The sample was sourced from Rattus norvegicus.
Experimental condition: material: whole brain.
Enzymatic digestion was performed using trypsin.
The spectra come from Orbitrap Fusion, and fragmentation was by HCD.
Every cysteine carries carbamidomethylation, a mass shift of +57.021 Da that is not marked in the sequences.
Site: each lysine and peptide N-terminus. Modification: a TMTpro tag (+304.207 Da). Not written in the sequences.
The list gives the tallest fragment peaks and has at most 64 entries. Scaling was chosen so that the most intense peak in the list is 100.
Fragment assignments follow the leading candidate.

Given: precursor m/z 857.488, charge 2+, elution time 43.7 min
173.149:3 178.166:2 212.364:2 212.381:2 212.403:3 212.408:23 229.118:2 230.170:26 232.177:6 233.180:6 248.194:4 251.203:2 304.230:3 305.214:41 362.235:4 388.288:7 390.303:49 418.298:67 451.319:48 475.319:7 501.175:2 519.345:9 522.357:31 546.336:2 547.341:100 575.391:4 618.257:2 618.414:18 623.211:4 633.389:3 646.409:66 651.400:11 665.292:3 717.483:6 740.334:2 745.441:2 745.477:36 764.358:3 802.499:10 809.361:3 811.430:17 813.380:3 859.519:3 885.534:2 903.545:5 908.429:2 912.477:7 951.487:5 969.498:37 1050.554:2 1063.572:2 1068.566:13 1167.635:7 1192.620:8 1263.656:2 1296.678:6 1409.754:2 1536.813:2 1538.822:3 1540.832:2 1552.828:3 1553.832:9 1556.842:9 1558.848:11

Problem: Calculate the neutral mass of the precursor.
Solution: It comes to 1712.961 Da, via (m/z − 1.00728) × 2.

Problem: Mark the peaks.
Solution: y1 +K at 451.319 | y2 +A at 522.357 | y3 +E at 651.400 | y4 +C at 811.430 | y5 +T at 912.477 | y6 +G at 969.498 | y7 +V at 1068.566 | y8 +V at 1167.635 | y9 +E at 1296.678 | b1 +I at 418.298 | b2 +E at 547.341 | b3 +V at 646.409 | b4 +V at 745.477 | b5 +G at 802.499 | b6 +T at 903.545 | b7 +C at 1063.572 | b8 +E at 1192.620 | b9 +A at 1263.656 | y3-H2O at 633.389 | y6-H2O at 951.487 | y7-H2O at 1050.554 | b6-H2O at 885.534 | a1 at 390.303 | a2 at 519.345 | a3 at 618.414 | a4 at 717.483 | internal EV at 229.118 | tag ion at 305.214

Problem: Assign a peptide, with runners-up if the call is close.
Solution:
  IEVVGTCEAK (0.99)